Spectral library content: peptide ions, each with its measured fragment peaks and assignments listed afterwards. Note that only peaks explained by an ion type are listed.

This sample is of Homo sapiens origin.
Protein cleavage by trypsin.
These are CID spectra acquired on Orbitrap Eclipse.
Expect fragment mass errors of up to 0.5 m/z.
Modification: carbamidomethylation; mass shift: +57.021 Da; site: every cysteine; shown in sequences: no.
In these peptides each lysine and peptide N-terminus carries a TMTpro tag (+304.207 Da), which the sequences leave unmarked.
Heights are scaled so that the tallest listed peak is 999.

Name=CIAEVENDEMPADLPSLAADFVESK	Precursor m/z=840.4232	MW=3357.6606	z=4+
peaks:
451.3 -- 228 (y1)
503.9 -- 54 (b6^2)
538.3 -- 153 (y2)
618.5 -- 135 (b8^2)
667.4 -- 182 (y3)
668.5 -- 76 (y3 isotope)
683.0 -- 552 (b9^2)
734.6 -- 108 (y11^2)
748.5 -- 332 (y4-H2O or b10^2)
766.5 -- 78 (y4)
778.4 -- 122 (b4)
791.1 -- 62 (y12^2)
877.5 -- 189 (b5)
878.5 -- 76 (b5 isotope)
932.7 -- 999 (y15^2)
946.8 -- 97 (b14^2)
1006.5 -- 77 (b6)
1062.8 -- 74 (y17^2)
1495.7 -- 86 (b10)
1496.8 -- 52 (b10 isotope)
Probability correct: 99%

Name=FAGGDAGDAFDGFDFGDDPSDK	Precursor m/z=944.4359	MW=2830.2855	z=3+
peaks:
375.8 -- 241 (y4^2)
451.4 -- 233 (y1)
533.8 -- 210 (b9^2)
566.4 -- 175 (y2)
592.9 -- 401 (y8^2)
607.4 -- 189 (b10^2)
650.5 -- 262 (y9^2)
653.3 -- 137 (y3)
693.4 -- 340 (b12^2)
750.4 -- 999 (y4)
751.5 -- 266 (y4 isotope)
752.5 -- 534 (y11^2)
766.8 -- 305 (b13^2)
810.0 -- 284 (y12^2)
815.6 -- 135 (b14-H2O^2)
823.5 -- 233 (b6)
824.5 -- 359 (b14^2)
865.5 -- 422 (y5)
866.5 -- 145 (y5 isotope)
883.6 -- 290 (y13^2)
898.1 -- 367 (b15^2)
980.5 -- 193 (y6)
995.5 -- 242 (b8)
1037.5 -- 793 (y7)
1038.5 -- 286 (y7 isotope)
1066.5 -- 478 (b9)
1067.5 -- 212 (b9 isotope)
1184.6 -- 167 (y8)
1213.6 -- 509 (b10)
1214.6 -- 235 (b10 isotope)
1299.6 -- 316 (y9)
1300.6 -- 165 (y9 isotope)
1328.6 -- 272 (b11)
1329.6 -- 146 (b11 isotope)
1532.7 -- 324 (b13)
1533.7 -- 206 (b13 isotope)
1647.7 -- 182 (b14)
1648.7 -- 156 (b14 isotope)
Probability correct: 99%